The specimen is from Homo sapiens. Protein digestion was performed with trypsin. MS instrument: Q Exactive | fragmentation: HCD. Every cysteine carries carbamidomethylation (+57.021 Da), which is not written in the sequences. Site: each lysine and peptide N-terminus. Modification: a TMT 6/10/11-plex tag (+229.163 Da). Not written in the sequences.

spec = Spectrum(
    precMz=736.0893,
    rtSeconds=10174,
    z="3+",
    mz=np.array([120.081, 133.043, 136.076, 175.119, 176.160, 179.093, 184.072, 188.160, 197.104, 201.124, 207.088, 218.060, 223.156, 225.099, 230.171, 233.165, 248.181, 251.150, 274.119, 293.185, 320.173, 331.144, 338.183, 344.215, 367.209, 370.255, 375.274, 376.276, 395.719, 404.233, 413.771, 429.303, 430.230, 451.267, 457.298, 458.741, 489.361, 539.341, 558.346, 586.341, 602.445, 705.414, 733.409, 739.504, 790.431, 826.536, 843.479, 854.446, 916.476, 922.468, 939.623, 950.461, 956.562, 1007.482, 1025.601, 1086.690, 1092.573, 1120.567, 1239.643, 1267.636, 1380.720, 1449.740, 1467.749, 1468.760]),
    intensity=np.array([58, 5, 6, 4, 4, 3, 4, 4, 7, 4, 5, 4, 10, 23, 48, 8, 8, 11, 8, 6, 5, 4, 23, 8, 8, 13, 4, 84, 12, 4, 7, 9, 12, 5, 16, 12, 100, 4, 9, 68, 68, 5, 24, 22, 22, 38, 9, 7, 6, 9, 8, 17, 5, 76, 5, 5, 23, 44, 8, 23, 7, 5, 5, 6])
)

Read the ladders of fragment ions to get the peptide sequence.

The uncharged mass of the precursor at m/z 736.0893 (3+) is 2205.246 Da.

y ladder, starting at 19.018 for water plus a proton, read from the C-terminus:
y1 376.276: +357.258 = K(+229.16)
y2 489.361: +113.085 = L/I
y3 602.445: +113.084 = L/I
y4 739.504: +137.059 = H
y5 826.536: +87.032 = S
y6 939.623: +113.087 = L/I
y7 1086.690: +147.067 = F
Delta (MH+ - last y): 1119.56 = a gap of unknown composition

b ladder as read from the N-terminus, with a proton (1.007) as the base:
b? 344.215: +343.208 = a gap consistent with N, or G + G, after taking off the terminal +229.16
b? 457.298: +113.083 = L/I
b? 586.341: +129.043 = E
b? 733.409: +147.068 = F
b? 790.431: +57.022 = G
b? 950.461: +160.030 = C(+57.02)
b? 1007.482: +57.021 = G
b? 1120.567: +113.085 = L/I
b? 1267.636: +147.069 = F
b? 1380.720: +113.084 = L/I
b? 1467.749: +87.029 = S

Together the steps give [343.208]LEFGCGLFLSHLLK, with each open stretch written as its mass. L is written for L/I.

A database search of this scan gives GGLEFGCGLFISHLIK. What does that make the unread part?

343.208: (+229.16)-GG, 343.206 by calculation
Whole peptide: calculated 2205.239 Da, measured 2205.246.

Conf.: 99%
Annotated peaks:
120.081 → Imm-F
133.043 → Imm-C(cam)
197.104 → int. SH-CO
201.124 → int. IS
207.088 → int. SH-H2O
218.060 → int. GC
223.156 → int. HL-CO
225.099 → int. SH
230.171 → tag ion
251.150 → int. HL
320.173 → int. ISH-H2O
331.144 → int. CGL
338.183 → int. ISH
344.215 → b2
370.255 → y4^2
376.276 → y1
413.771 → y5^2
429.303 → a3
451.267 → int. ISHL
457.298 → b3
489.361 → y2
558.346 → a4
586.341 → b4
602.445 → y3
705.414 → a5
733.409 → b5
739.504 → y4
790.431 → b6
826.536 → y5
922.468 → a7
939.623 → y6
950.461 → b7
1007.482 → b8
1086.690 → y7
1092.573 → a9
1120.567 → b9
1239.643 → a10
1267.636 → b10
1380.720 → b11
1449.740 → b12-H2O
1467.749 → b12
1468.760 → b12 isotope